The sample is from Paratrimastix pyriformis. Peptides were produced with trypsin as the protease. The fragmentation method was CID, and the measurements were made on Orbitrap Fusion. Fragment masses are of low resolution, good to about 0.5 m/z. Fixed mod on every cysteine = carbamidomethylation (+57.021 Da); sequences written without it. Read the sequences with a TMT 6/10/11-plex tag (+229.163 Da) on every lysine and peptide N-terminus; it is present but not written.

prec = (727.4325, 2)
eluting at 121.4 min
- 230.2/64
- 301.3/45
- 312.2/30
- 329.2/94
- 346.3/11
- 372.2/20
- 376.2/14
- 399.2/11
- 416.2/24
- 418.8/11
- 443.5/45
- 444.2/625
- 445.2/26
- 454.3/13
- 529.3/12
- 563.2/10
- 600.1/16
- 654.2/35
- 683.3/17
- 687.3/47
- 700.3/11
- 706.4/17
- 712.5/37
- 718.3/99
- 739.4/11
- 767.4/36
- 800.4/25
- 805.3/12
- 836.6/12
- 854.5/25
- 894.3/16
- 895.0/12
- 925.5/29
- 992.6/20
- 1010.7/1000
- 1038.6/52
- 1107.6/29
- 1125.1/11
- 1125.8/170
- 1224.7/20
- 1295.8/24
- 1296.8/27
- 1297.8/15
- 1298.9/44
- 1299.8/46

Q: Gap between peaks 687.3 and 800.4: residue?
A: Difference 113.1, in line with leucine or isoleucine (L/I) (residue mass 113.1).

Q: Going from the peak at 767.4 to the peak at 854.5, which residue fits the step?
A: A gap of 87.1 fits serine (S), residue mass 87.0.

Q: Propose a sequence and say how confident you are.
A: VDPLLSALSPGR
Confidence in the match: very strong

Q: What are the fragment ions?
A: 529.3 y5, 687.3 y7, 800.4 y8, 1010.7 y10, 444.2 b2, 654.2 b4, 767.4 b5, 854.5 b6, 925.5 b7, 1038.6 b8, 312.2 y3-17, 992.6 y10-18, 301.3 a1, 329.2 y3 or b1, 1125.8 b9 or y11, 718.3 precursor-18^2, 445.2 b2 isotope

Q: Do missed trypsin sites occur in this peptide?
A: Missed cleavages: none.

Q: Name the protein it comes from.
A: Protein ZIP4 homolog (PAPYR_5600, A0ABQ8ULQ6), residues 1856 to 1867.

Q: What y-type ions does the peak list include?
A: y5, y7, y8 and y10.